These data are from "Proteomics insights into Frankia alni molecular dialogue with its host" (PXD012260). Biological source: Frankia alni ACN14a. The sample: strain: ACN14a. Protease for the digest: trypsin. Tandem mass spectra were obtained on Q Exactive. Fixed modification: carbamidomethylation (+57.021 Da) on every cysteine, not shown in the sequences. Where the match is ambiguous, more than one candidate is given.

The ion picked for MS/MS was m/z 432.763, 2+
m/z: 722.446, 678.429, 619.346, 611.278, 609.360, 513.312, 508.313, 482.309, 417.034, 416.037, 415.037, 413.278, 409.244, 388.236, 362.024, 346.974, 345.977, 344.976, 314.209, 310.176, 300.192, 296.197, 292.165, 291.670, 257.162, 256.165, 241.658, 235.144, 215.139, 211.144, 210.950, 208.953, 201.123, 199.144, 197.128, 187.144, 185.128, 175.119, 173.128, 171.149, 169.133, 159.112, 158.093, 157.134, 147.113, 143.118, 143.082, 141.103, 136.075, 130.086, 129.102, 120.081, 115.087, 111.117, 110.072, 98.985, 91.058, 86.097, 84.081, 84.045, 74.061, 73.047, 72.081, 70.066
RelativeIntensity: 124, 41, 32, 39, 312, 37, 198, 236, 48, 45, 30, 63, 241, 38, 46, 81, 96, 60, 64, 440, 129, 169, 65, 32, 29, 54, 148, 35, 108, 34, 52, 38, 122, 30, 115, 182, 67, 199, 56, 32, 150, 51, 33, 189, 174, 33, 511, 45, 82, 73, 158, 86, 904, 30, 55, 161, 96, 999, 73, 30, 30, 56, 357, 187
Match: AALTVVYK - secure
Formula: C41H69N9O11
Bonds covered: 6 of 7
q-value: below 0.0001
Source protein: Serine O-acetyltransferase (FRAAL6257, Q0RCE5)
Residues: 105-112
Organism: Frankia alni
Residues the ladder does not order: none
Labelled peaks: 147.113 (y1) | 310.176 (y2) | 409.244 (y3) | 508.313 (y4) | 609.360 (y5) | 722.446 (y6) | 143.082 (b2) | 256.165 (b3) | 129.102 (y1-18) | 130.086 (y1-17) | 292.165 (y2-18) | 388.236 (y7-18^2+) | 115.087 (a2) | 157.134 (int AL-28) | 171.149 (int VV-28) | 173.128 (int TV-28) | 185.128 (int AL) | 187.144 (int LT-28) | 197.128 (int LT-18) | 199.144 (int VV) | 201.123 (int TV) | 215.139 (int LT) | 296.197 (int LTV-18) | 300.192 (int TVV) | 314.209 (int LTV) | 413.278 (int LTVV) | 72.081 (imm V) | 74.061 (imm T) | 84.081 (imm K-17) | 86.097 (imm L/I) | 136.075 (imm Y)